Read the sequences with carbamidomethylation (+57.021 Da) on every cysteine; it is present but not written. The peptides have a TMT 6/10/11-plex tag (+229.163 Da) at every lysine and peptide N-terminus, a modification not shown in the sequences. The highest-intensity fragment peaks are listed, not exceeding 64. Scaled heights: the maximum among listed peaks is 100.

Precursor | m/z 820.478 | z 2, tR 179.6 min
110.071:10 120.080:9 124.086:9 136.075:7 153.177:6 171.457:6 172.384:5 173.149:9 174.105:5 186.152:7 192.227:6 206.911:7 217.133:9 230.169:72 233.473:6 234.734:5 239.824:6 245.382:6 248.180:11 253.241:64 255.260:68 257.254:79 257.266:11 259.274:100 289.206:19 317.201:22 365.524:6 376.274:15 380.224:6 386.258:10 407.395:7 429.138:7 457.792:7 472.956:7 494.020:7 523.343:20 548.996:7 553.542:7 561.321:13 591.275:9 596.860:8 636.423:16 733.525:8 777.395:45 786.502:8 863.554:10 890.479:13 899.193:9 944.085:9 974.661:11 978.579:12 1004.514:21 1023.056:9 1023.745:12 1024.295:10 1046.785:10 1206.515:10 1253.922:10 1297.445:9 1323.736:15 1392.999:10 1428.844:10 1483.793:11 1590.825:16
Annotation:
376.27	y(1) +K
523.34	y(2) +F
636.42	y(3) +L
863.55	y(5) +IN
978.58	y(6) +D
1323.74	y(9) +PFT
317.20	b(1) +S
561.32	b(3) +PF
777.40	b(5) +TD
890.48	b(6) +I
1004.51	b(7) +N
289.21	a(1)
386.26	a(2)
120.08	imm(F)
230.17	cleaved tag
What it could be:
#1 SPFTDINLFK (0.99)
Mods: only the fixed ones | Elemental formula: C72[13C]8H124N14[15N]2O20 | Theoretical neutral mass: 1638.9387 Da | Intensity explained: 31% | Cleavages seen: 8 of 9 | Source protein: PID domain-containing protein (MGAL_10B049982, A0A8B6G9Q0) | Protein positions: 38-47 | Measured neutral mass: 1638.941 Da | Order not fixed by the main ion series: P2-F3

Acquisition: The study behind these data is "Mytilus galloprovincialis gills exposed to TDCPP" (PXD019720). Sample from Mytilus galloprovincialis. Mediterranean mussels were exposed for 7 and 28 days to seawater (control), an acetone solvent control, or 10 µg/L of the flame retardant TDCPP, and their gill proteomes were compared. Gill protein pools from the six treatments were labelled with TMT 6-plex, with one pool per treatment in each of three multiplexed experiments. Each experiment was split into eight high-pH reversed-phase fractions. The protease used was trypsin. Analysis was carried out on LTQ Orbitrap Elite.